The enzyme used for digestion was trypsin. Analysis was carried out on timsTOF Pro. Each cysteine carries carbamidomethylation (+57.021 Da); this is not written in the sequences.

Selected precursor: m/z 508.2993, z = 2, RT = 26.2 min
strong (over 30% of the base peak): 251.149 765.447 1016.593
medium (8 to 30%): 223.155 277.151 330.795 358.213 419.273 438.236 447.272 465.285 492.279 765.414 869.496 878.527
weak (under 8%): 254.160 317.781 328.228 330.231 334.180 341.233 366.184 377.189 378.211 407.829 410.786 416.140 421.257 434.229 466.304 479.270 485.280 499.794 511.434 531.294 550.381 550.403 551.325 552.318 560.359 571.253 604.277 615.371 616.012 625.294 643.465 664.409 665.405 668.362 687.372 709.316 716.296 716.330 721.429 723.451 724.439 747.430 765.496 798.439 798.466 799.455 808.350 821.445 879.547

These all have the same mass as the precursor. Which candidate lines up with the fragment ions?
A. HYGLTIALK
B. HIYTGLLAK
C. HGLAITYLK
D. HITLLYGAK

Final answer: D, HITLLYGAK. A count of matched b and y ions gives 2 for A, 5 for B, 2 for C and 9 for D.

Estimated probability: 0.99
Ions assigned:
m/z 223.16: a2
m/z 251.15: b2
m/z 334.18: internal-LYG
m/z 438.24: y4
m/z 447.27: b4-H2O
m/z 465.29: b4
m/z 499.79: parent-NH3²⁺
m/z 551.33: y5
m/z 560.36: b5-H2O
m/z 664.41: y6
m/z 747.43: y7-H2O
m/z 765.45: y7
m/z 798.44: b7
m/z 869.50: b8
m/z 878.53: y8